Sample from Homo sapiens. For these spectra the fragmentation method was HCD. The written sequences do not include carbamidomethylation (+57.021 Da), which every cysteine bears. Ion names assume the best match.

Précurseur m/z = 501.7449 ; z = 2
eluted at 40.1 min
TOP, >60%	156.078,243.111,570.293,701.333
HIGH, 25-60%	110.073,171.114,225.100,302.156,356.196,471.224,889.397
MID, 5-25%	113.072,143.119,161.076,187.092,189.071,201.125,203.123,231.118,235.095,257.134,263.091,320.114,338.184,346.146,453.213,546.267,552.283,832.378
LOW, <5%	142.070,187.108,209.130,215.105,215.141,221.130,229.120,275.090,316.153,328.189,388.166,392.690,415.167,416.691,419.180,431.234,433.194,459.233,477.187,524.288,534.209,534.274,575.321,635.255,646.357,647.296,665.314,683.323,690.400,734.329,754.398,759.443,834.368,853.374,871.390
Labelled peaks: 156.078 -> y1, 243.111 -> y2, 570.293 -> y5, 701.333 -> y6, 471.224 -> y4, 889.397 -> y8, 302.156 -> b3, 356.196 -> y3, 171.114 -> b2, 225.100 -> y2-H2O, 110.073 -> imm(H), 346.146 -> int(MVD), 235.095 -> int(MM-CO), 263.091 -> int(MM), 832.378 -> y7, 143.119 -> a2, 320.114 -> int(GMM), 203.123 -> int(MV-CO), 453.213 -> y4-H2O, 552.283 -> y5-H2O, 201.125 -> int(LS), 338.184 -> y3-H2O, 231.118 -> int(MV), 161.076 -> int(GM-CO), 189.071 -> int(GM), 647.296 -> b6, 316.153 -> int(DLS), 477.187 -> int(MMVD), 871.390 -> y8-H2O, 459.233 -> int(MVDL), 328.189 -> int(VDL), 683.323 -> y6-H2O, 419.180 -> int(GMMV), 215.105 -> int(VD), 187.108 -> int(VD-CO), 229.120 -> int(DL), 433.194 -> b4, 416.691 -> y7²⁺
Peptide matches: {"LGMMVDLSH": "secure"}
Mods: none | Elemental formula: C42H71N11O13S2 | Precursor mass error: +7.8 ppm | Matched intensity: 87% | Cleavages seen: 8 of 8 | From protein: Dipeptidase 2 (DPEP2, Q9H4A9) | Protein's organism: Homo sapiens | Neutral mass: 1001.475 Da